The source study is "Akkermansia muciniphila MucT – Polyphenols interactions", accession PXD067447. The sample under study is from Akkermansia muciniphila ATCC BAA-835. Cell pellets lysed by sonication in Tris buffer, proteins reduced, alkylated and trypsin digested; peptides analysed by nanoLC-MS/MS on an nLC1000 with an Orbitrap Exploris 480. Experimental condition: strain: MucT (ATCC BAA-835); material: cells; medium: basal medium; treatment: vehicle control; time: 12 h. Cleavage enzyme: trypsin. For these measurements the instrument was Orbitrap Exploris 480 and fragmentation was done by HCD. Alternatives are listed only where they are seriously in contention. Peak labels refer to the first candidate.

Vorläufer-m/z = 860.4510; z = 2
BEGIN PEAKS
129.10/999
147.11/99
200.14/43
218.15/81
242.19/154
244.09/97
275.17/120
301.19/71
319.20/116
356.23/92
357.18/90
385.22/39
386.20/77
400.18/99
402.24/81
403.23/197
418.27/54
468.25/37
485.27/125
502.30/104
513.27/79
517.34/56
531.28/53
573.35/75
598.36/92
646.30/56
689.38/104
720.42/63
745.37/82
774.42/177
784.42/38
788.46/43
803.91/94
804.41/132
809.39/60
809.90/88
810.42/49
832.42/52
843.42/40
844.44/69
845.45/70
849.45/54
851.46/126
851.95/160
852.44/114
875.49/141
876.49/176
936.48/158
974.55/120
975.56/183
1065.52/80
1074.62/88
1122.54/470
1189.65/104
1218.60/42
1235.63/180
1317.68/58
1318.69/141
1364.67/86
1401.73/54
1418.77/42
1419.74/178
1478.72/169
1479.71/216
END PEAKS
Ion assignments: {"147.11": "y1", "218.15": "y2", "275.17": "y3", "403.23": "y4", "502.30": "y5", "849.45": "y8", "936.48": "y9", "1065.52": "y10", "1122.54": "y11", "1235.63": "y12", "1364.67": "y13", "1478.72": "y14", "803.91": "y15++", "242.19": "b2", "356.23": "b3", "485.27": "b4", "598.36": "b5", "784.42": "b7", "1218.60": "b11", "1317.68": "b12", "129.10": "y1-H2O", "200.14": "y2-H2O", "385.22": "y4-H2O", "386.20": "y4-NH3", "832.42": "y8-NH3", "468.25": "b4-NH3", "244.09": "int NE", "357.18": "int NEL", "804.41": "y15++ isotope", "1479.71": "y14 isotope"}
Sequence: LKNELGESEFAVQGAK 0.99
Share of listed intensity explained: 57%
Bonds covered: 13 of 15
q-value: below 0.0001
From protein: HlyD family efflux transporter periplasmic adaptor subunit (Amuc_0694, B2UPZ6)
Taxon: Akkermansia muciniphila
Neutral mass: 1718.887 Da
Order taken from the database: E9-A11
Probably mixed in: TAKTEDVVSVGDVVTAK, charge 2, m/z 859.96; its peaks: b3 301.19, y3 319.20, b4 402.24, y4 418.27, y5 517.34, b5 531.28, b6 646.30, y7 689.38, b7 745.37, y8 788.46, b8 844.44, y9 875.49, y10 974.55